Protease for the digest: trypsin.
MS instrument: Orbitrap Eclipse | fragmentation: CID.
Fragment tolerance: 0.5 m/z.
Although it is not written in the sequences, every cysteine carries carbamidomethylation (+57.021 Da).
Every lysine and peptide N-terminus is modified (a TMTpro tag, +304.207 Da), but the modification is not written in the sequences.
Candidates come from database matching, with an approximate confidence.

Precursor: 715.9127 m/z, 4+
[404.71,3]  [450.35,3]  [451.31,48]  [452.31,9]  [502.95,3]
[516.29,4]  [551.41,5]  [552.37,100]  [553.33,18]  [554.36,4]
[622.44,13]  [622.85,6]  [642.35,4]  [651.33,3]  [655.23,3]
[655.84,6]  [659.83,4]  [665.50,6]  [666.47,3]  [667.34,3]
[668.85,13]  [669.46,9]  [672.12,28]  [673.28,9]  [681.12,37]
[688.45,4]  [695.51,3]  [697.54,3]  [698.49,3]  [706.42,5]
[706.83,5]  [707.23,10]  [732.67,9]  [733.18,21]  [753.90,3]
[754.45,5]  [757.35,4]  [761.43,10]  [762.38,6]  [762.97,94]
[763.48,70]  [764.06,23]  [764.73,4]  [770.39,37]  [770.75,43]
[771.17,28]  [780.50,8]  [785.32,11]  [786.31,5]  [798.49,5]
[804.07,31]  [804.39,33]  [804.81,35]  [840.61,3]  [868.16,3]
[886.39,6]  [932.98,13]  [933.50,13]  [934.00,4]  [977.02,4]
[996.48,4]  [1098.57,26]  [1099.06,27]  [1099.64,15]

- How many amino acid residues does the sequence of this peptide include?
  17 residues long.

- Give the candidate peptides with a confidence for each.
  AKPIYETLPGWSEDITK - 0.99

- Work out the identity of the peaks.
  451.31 = y1, 552.37 = y2, 665.50 = y3, 780.50 = y4, 996.48 = y6, 668.85 = y9(2+), 762.97 = b8(2+), 933.50 = b11(2+), 1099.06 = b14(2+), 452.31 = y1 iso1, 553.33 = y2 iso1, 666.47 = y3 iso1